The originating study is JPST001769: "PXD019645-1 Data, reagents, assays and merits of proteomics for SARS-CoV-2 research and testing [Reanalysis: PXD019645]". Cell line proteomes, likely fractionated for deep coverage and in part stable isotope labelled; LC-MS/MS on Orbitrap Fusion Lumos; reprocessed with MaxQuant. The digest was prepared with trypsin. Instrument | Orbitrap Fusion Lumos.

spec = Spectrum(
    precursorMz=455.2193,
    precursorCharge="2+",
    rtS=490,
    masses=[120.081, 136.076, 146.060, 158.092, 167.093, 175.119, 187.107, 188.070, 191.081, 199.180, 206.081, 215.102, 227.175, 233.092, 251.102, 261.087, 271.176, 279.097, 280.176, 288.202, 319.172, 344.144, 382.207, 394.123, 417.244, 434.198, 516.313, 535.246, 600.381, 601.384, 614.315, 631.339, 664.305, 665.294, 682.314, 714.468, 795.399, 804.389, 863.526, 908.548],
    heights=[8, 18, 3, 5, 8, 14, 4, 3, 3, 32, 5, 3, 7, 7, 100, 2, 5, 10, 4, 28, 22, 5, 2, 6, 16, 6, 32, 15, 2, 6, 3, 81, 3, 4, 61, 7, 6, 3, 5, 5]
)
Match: DYDVEIR
ID confidence: 99%
PTMs: none
Molecular formula: C39H60N10O15
Error: +0.1 ppm
Order not shown by the fragments: D1-Y2
Assignments: 136.076 (immonium Y) | 158.092 (y1-NH3) | 175.119 (y1) | 187.107 (internal-DV-CO) | 215.102 (internal-DV) | 251.102 (a2) | 261.087 (b2-H2O) | 271.176 (y2-NH3) | 279.097 (b2) | 288.202 (y2) | 344.144 (internal-DVE) | 394.123 (b3) | 417.244 (y3) | 516.313 (y4) | 614.315 (y5-NH3) | 631.339 (y5)